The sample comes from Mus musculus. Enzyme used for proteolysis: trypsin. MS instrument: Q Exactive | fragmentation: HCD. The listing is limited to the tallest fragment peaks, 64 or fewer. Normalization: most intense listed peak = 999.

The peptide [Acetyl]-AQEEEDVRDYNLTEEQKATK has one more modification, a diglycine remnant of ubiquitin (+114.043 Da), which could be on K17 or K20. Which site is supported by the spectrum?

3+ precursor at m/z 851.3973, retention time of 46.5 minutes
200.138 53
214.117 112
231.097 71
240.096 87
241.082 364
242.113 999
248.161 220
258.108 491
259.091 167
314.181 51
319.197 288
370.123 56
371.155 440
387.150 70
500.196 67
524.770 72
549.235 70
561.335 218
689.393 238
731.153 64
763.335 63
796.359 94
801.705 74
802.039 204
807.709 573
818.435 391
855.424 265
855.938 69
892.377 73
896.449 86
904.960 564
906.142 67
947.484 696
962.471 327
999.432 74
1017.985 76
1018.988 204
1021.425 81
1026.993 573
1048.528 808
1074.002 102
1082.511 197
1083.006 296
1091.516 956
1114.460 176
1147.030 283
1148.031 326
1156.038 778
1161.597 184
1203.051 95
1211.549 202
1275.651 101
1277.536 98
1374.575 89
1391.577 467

K17 carries the modification: [Acetyl]-AQEEEDVRDYNLTEEQK[GG]ATK. There is a fit between y2 at 248.161 and y3 at 319.197 and K17, and none between y2 at 248.161 and y3 at 319.197 and K20.

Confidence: very strong
Assignments: 214.117 -> a2 | 231.097 -> internal TE | 240.096 -> internal QE-H2O | 241.082 -> internal EE-H2O | 242.113 -> b2 | 248.161 -> y2 | 258.108 -> internal QE | 259.091 -> internal EE | 314.181 -> internal K[GG]A | 319.197 -> y3 | 371.155 -> b3 | 387.150 -> internal QEE | 500.196 -> b4 | 524.770 -> y8²⁺ | 561.335 -> y4 | 689.393 -> y5 | 818.435 -> y6 | 855.424 -> y13²⁺ | 896.449 -> y14-NH3²⁺ | 904.960 -> y14²⁺ | 947.484 -> y7 | 962.471 -> y15²⁺ | 999.432 -> b8 | 1017.985 -> y16-H2O²⁺ | 1026.993 -> y16²⁺ | 1048.528 -> y8 | 1082.511 -> y17-H2O²⁺ | 1083.006 -> y17-NH3²⁺ | 1091.516 -> y17²⁺ | 1114.460 -> b9 | 1147.030 -> y18-H2O²⁺ | 1156.038 -> y18²⁺ | 1161.597 -> y9 | 1211.549 -> y19-NH3²⁺ | 1275.651 -> y10 | 1277.536 -> b10 | 1391.577 -> b11